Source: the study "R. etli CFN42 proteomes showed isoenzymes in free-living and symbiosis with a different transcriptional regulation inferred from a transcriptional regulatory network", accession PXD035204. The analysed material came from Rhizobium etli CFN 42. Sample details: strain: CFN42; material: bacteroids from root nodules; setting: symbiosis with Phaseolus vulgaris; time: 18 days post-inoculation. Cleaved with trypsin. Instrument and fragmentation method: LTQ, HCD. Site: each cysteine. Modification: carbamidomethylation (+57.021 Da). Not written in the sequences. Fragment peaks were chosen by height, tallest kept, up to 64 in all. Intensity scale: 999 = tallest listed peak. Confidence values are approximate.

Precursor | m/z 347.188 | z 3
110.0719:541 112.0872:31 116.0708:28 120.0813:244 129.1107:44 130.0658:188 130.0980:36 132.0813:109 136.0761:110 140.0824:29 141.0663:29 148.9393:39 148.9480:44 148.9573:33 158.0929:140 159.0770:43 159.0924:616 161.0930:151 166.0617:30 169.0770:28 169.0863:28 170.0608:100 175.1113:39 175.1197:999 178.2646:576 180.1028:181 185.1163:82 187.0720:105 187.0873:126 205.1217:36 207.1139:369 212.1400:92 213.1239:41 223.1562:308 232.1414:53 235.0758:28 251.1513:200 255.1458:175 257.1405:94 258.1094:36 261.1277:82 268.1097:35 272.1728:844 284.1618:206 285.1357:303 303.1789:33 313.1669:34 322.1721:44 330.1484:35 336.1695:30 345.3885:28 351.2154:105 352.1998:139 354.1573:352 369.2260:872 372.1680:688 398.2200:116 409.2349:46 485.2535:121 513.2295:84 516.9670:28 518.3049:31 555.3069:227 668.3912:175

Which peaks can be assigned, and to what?
110.07 (H immonium); 112.09 (R-NH3 immonium); 120.08 (F immonium); 158.09 (y(1)-NH3); 159.09 (W immonium); 175.12 (y(1)); 185.12 (y(3) 2+); 207.11 (a(2)); 223.16 (internal HI-CO); 251.15 (internal HI); 255.15 (y(2)-NH3); 257.14 (internal FH-CO); 272.17 (y(2)); 285.14 (internal FH); 336.17 (b(5) 2+); 351.22 (y(3)-H2O); 352.20 (y(3)-NH3); 354.16 (b(3)-H2O); 369.23 (y(3)); 372.17 (b(3)); 398.22 (internal FHI); 485.25 (b(4)); 555.31 (y(4)); 668.39 (y(5))

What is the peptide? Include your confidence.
{"SFHIWPPR": "firm"}

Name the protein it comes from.
Ribose ABC transporter, substrate-binding protein (RHE_PD00087, Q8KIL5), residues 300 to 307.